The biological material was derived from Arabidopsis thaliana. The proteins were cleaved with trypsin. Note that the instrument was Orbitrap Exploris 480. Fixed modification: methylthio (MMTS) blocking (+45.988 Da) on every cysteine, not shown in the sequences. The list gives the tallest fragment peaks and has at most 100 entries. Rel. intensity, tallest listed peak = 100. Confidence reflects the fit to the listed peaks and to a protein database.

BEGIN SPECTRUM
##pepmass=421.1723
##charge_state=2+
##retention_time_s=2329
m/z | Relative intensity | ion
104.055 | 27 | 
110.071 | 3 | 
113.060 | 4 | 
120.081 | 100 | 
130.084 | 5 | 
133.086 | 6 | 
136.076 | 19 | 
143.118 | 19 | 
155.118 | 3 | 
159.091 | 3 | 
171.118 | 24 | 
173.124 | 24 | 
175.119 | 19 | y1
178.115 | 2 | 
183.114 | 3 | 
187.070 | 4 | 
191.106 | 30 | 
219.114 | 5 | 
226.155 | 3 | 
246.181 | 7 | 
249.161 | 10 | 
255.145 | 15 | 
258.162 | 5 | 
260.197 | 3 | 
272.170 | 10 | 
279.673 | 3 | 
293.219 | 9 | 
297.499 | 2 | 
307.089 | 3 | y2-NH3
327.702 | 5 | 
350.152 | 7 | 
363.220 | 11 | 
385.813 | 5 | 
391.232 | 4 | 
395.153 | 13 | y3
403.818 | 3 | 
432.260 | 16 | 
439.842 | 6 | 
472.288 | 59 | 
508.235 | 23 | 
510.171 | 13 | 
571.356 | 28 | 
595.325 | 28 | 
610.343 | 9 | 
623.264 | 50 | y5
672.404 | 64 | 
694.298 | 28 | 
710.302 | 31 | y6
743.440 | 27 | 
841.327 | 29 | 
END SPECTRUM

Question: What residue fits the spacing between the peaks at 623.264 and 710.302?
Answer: The gap comes to 87.038. The residue that fits is serine (S), residue mass 87.032.

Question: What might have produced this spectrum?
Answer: MSLDACR (prob. 98%)
Apparently also in the isolation window: VATVSLPR [z=2] - y2 272.170 | y4 472.288 | y5 571.356 | y6 672.404 | y7 743.440